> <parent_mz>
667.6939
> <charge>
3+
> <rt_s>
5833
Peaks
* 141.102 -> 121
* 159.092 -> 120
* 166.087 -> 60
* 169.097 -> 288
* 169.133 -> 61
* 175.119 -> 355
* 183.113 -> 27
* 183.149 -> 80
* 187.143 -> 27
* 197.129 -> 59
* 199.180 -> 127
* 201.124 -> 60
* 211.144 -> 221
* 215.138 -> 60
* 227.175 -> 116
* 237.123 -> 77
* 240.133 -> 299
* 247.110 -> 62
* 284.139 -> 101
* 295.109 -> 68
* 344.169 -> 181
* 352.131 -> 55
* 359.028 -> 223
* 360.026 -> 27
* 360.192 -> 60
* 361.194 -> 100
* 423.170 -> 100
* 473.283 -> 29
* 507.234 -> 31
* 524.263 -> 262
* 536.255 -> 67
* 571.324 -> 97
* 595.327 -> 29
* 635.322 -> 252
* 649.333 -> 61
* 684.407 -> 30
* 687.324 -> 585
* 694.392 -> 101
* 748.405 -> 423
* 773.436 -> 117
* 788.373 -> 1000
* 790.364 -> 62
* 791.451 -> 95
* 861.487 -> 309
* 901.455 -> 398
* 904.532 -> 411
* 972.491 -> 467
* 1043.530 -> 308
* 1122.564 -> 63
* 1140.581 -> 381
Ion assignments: 141.102 int. PA-CO, 159.092 imm(W), 169.097 int. PA, 175.119 y1, 183.149 int. LP-CO, 187.143 int. LT-CO, 197.129 int. LT-H2O, 199.180 a2, 211.144 int. LP, 215.138 int. LT, 227.175 b2, 240.133 int. PAA, 247.110 int. VM[Oxidation], 295.109 int. M[Oxidation]F, 344.169 y4++, 352.131 int. M[Oxidation]FG, 360.192 int. IVM[Oxidation], 361.194 y2, 423.170 int. M[Oxidation]FGA, 473.283 b4, 507.234 y3-NH3, 524.263 y3, 684.407 b7-CH4SO, 687.324 y4, 748.405 b7, 788.373 y5, 861.487 b8, 901.455 y6, 972.491 y7, 1043.530 y8, 1122.564 y9-H2O, 1140.581 y9
Top hit: IIVM[Oxidation]FGALPAALTYYWR
Certainty: 0.99
Other possibilities: none found
Formula: C98H145N21O22S
Theoretical neutral mass: 2000.0594 Da
Precursor error: +0.2 ppm
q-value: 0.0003

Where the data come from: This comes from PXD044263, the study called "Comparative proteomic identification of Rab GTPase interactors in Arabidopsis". The material is from Arabidopsis thaliana. Conditions of this sample: strain: Col-0; material: roots; treatment: naphthyl acetic acid; dose: 5 µM; time: 3 days after treatment (17 days growth); medium: 0.3x Murashige and Skoog, 1% sucrose, liquid; extract: anti-GFP co-immunoprecipitation of crosslinked microsomes. Digested with trypsin. Which instrument? Q Exactive.